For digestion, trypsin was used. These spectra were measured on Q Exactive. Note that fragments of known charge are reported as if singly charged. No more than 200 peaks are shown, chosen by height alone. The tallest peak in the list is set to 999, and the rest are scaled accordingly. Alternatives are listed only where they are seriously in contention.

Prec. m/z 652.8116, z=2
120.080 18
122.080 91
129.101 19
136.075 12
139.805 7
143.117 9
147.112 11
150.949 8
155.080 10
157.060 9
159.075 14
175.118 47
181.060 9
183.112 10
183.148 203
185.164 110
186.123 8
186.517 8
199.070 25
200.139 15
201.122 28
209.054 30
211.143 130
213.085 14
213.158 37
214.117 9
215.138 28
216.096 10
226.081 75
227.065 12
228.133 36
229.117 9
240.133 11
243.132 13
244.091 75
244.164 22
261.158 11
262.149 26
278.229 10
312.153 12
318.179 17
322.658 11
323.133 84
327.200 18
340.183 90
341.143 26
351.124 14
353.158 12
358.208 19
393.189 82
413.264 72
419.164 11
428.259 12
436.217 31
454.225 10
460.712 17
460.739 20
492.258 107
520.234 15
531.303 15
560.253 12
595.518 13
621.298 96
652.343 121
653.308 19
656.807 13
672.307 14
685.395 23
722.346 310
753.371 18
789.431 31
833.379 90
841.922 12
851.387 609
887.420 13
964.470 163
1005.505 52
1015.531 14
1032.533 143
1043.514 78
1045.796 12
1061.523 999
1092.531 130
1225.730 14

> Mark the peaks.
y1 +R (175.118), y2 +S (262.149), y3 +M (393.189), y4 +V (492.258), y5 +E (621.298), y6 +T (722.346), y7 +E (851.387), y8 +L (964.470), y9 +P (1061.523), b2 +EN (244.091), b3 +P (341.143), b4 +L (454.225), y7-H2O (833.379), y9-H2O (1043.514), b2-H2O (226.081), b2-NH3 (227.065), b3-H2O (323.133), b4-H2O (436.217), a2 (216.096), PL-CO internal (183.148), EV-CO internal (201.122), PL internal (211.143), LE-CO internal (215.138), EV internal (229.117), LE internal (243.132), PLE internal (340.183)

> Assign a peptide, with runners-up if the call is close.
1. ENPLETEVMSR - firm